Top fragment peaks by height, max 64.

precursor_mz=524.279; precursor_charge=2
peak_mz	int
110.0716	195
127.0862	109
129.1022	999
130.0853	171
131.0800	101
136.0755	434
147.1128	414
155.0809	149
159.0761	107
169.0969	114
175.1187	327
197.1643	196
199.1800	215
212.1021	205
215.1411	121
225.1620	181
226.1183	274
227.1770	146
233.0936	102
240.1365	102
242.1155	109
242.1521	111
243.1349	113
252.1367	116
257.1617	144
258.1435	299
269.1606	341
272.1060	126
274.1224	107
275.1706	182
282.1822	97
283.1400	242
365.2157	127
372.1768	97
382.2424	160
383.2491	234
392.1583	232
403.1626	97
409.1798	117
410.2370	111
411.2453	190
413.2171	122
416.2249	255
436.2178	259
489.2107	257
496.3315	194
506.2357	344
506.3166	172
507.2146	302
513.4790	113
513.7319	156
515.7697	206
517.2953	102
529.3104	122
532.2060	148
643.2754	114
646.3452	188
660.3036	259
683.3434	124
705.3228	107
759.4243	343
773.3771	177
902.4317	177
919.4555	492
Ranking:
1. KC[+57.0215]LEELQK: 0.99
PTMs: carbamidomethylation on C2 | Molecular formula: C44H78N12O15S | Theoretical neutral mass: 1046.5430 Da | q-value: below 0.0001 | Protein: Proteasome subunit beta type-2 (PSMB2, Q5E9K0) | Position in protein: 162-169 | Protein's organism: Bos taurus | Neutral mass: 1046.543 Da | Residues the ladder does not order: none
Fragment matches:
m/z 147.1128: y1+
m/z 275.1706: y2+
m/z 517.2953: y4+
m/z 646.3452: y5+
m/z 759.4243: y6+
m/z 919.4555: y7+
m/z 660.3036: b5+
m/z 773.3771: b6+
m/z 129.1022: y1-H2O+
m/z 130.0853: y1-NH3+
m/z 257.1617: y2-H2O+
m/z 258.1435: y2-NH3+
m/z 902.4317: y7-NH3+
m/z 272.1060: b2-NH3+
m/z 643.2754: b5-NH3+
m/z 515.7697: p-NH3++
m/z 372.1768: int(LEE)
m/z 403.1626: int(C[+57.0215]LE)
m/z 532.2060: int(C[+57.0215]LEE)

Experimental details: The sample material stems from Bos taurus. Sample details: strain: Holstein; material: rumen epithelium. The proteins had been digested by trypsin. Instrument and fragmentation method: Q Exactive HF, HCD.